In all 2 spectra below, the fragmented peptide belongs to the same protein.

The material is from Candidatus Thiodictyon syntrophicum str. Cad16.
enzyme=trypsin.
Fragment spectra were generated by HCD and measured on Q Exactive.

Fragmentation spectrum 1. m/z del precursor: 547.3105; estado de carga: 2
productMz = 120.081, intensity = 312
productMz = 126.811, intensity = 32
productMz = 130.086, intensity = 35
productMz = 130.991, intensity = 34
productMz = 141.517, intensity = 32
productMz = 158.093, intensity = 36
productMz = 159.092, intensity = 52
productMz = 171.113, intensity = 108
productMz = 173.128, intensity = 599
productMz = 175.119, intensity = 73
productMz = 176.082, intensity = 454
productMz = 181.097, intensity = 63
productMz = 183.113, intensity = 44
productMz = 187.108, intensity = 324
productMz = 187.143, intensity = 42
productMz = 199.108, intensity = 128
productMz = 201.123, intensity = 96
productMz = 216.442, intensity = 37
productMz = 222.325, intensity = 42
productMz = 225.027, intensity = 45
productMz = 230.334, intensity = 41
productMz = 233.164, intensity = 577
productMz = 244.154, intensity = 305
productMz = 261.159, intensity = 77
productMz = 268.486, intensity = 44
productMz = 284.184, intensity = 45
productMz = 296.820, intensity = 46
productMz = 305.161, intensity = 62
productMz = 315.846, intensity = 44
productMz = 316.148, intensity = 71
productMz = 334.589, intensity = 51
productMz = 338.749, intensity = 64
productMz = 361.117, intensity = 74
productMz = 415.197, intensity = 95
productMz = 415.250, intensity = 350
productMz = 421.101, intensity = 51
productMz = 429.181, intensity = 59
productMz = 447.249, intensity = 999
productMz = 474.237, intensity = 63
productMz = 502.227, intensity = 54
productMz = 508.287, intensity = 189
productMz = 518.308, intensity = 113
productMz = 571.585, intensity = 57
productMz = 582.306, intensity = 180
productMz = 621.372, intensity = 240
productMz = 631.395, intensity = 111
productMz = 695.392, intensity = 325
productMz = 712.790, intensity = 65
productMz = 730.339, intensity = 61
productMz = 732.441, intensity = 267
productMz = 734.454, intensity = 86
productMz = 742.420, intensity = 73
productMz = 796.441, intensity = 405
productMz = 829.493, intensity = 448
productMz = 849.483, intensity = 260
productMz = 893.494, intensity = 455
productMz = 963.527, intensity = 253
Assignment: SIPTLM[+15.9949]IFR
Reliability: 98%
Peaks accounted for:
productMz = 120.081, intensity = 312, annotation = imm F
productMz = 126.811, intensity = 32, annotation = ?
productMz = 130.086, intensity = 35, annotation = ?
productMz = 130.991, intensity = 34, annotation = ?
productMz = 141.517, intensity = 32, annotation = ?
productMz = 158.093, intensity = 36, annotation = y1-NH3
productMz = 159.092, intensity = 52, annotation = ?
productMz = 171.113, intensity = 108, annotation = ?
productMz = 173.128, intensity = 599, annotation = a2
productMz = 175.119, intensity = 73, annotation = y1
productMz = 176.082, intensity = 454, annotation = ?
productMz = 181.097, intensity = 63, annotation = ?
productMz = 183.113, intensity = 44, annotation = b2-H2O
productMz = 187.108, intensity = 324, annotation = ?
productMz = 187.143, intensity = 42, annotation = ?
productMz = 199.108, intensity = 128, annotation = ?
productMz = 201.123, intensity = 96, annotation = b2
productMz = 216.442, intensity = 37, annotation = ?
productMz = 222.325, intensity = 42, annotation = ?
productMz = 225.027, intensity = 45, annotation = ?
productMz = 230.334, intensity = 41, annotation = ?
productMz = 233.164, intensity = 577, annotation = ?
productMz = 244.154, intensity = 305, annotation = ?
productMz = 261.159, intensity = 77, annotation = ?
productMz = 268.486, intensity = 44, annotation = ?
productMz = 284.184, intensity = 45, annotation = ?
productMz = 296.820, intensity = 46, annotation = ?
productMz = 305.161, intensity = 62, annotation = y2-NH3
productMz = 315.846, intensity = 44, annotation = ?
productMz = 316.148, intensity = 71, annotation = ?
productMz = 334.589, intensity = 51, annotation = ?
productMz = 338.749, intensity = 64, annotation = ?
productMz = 361.117, intensity = 74, annotation = ?
productMz = 415.197, intensity = 95, annotation = ?
productMz = 415.250, intensity = 350, annotation = y7-CH4SO(2+)
productMz = 421.101, intensity = 51, annotation = ?
productMz = 429.181, intensity = 59, annotation = ?
productMz = 447.249, intensity = 999, annotation = y7(2+)
productMz = 474.237, intensity = 63, annotation = ?
productMz = 502.227, intensity = 54, annotation = ?
productMz = 508.287, intensity = 189, annotation = ?
productMz = 518.308, intensity = 113, annotation = y4-CH4SO
productMz = 571.585, intensity = 57, annotation = ?
productMz = 582.306, intensity = 180, annotation = y4
productMz = 621.372, intensity = 240, annotation = ?
productMz = 631.395, intensity = 111, annotation = y5-CH4SO
productMz = 695.392, intensity = 325, annotation = y5
productMz = 712.790, intensity = 65, annotation = ?
productMz = 730.339, intensity = 61, annotation = ?
productMz = 732.441, intensity = 267, annotation = y6-CH4SO
productMz = 734.454, intensity = 86, annotation = ?
productMz = 742.420, intensity = 73, annotation = ?
productMz = 796.441, intensity = 405, annotation = y6
productMz = 829.493, intensity = 448, annotation = y7-CH4SO
productMz = 849.483, intensity = 260, annotation = ?
productMz = 893.494, intensity = 455, annotation = y7
productMz = 963.527, intensity = 253, annotation = ?
Another precursor seems to contribute: MNDLISVFR, 2+, precursor 547.79. Ions: b3 361.117, y4 508.287, y5 621.372, y6 734.454, y7 849.483, y8 963.527

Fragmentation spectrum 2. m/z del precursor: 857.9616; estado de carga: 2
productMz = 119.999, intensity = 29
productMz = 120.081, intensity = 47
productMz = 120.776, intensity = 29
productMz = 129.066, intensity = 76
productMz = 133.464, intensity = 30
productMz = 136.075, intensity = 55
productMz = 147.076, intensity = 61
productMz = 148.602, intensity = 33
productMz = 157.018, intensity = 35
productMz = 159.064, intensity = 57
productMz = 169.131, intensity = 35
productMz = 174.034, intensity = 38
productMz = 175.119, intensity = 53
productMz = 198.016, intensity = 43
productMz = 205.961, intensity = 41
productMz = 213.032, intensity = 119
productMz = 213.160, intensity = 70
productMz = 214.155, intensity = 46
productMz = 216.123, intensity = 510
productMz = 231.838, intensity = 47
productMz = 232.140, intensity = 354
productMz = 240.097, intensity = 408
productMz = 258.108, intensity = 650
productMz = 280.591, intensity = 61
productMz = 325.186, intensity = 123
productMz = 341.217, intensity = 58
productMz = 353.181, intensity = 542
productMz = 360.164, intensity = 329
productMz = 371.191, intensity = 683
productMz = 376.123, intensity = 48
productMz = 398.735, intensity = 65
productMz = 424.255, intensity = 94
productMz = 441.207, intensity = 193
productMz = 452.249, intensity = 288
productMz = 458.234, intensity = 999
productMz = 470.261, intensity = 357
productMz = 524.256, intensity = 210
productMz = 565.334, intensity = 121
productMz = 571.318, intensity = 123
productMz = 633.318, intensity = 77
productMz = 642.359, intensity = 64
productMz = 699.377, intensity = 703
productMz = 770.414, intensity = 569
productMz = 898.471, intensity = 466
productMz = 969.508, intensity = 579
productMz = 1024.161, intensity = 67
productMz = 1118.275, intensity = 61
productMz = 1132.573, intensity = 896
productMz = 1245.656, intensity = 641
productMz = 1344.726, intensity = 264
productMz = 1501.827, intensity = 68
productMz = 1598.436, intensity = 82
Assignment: EQIVIYAQAGALPEGR
Reliability: 99%
Peaks accounted for:
productMz = 119.999, intensity = 29, annotation = ?
productMz = 120.081, intensity = 47, annotation = ?
productMz = 120.776, intensity = 29, annotation = ?
productMz = 129.066, intensity = 76, annotation = int(AG)
productMz = 133.464, intensity = 30, annotation = ?
productMz = 136.075, intensity = 55, annotation = imm Y
productMz = 147.076, intensity = 61, annotation = ?
productMz = 148.602, intensity = 33, annotation = ?
productMz = 157.018, intensity = 35, annotation = ?
productMz = 159.064, intensity = 57, annotation = ?
productMz = 169.131, intensity = 35, annotation = ?
productMz = 174.034, intensity = 38, annotation = ?
productMz = 175.119, intensity = 53, annotation = y1
productMz = 198.016, intensity = 43, annotation = ?
productMz = 205.961, intensity = 41, annotation = ?
productMz = 213.032, intensity = 119, annotation = ?
productMz = 213.160, intensity = 70, annotation = int(IV)
productMz = 214.155, intensity = 46, annotation = ?
productMz = 216.123, intensity = 510, annotation = ?
productMz = 231.838, intensity = 47, annotation = ?
productMz = 232.140, intensity = 354, annotation = y2
productMz = 240.097, intensity = 408, annotation = b2-H2O
productMz = 258.108, intensity = 650, annotation = b2
productMz = 280.591, intensity = 61, annotation = ?
productMz = 325.186, intensity = 123, annotation = ?
productMz = 341.217, intensity = 58, annotation = int(QIV)
productMz = 353.181, intensity = 542, annotation = b3-H2O
productMz = 360.164, intensity = 329, annotation = ?
productMz = 371.191, intensity = 683, annotation = b3
productMz = 376.123, intensity = 48, annotation = ?
productMz = 398.735, intensity = 65, annotation = ?
productMz = 424.255, intensity = 94, annotation = ?
productMz = 441.207, intensity = 193, annotation = y4-NH3
productMz = 452.249, intensity = 288, annotation = b4-H2O
productMz = 458.234, intensity = 999, annotation = y4
productMz = 470.261, intensity = 357, annotation = b4
productMz = 524.256, intensity = 210, annotation = ?
productMz = 565.334, intensity = 121, annotation = b5-H2O
productMz = 571.318, intensity = 123, annotation = y5
productMz = 633.318, intensity = 77, annotation = ?
productMz = 642.359, intensity = 64, annotation = y6
productMz = 699.377, intensity = 703, annotation = y7
productMz = 770.414, intensity = 569, annotation = y8
productMz = 898.471, intensity = 466, annotation = y9
productMz = 969.508, intensity = 579, annotation = y10
productMz = 1024.161, intensity = 67, annotation = ?
productMz = 1118.275, intensity = 61, annotation = ?
productMz = 1132.573, intensity = 896, annotation = y11
productMz = 1245.656, intensity = 641, annotation = y12
productMz = 1344.726, intensity = 264, annotation = y13
productMz = 1501.827, intensity = 68, annotation = ?
productMz = 1598.436, intensity = 82, annotation = ?

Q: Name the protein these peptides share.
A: Thioredoxin (THSYN_06650, A0A2K8U5I8).

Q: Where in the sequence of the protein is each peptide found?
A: SIPTLMIFR (71-79), EQIVIYAQAGALPEGR (80-95).

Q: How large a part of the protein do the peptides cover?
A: They cover 25 of 133 residues (19%).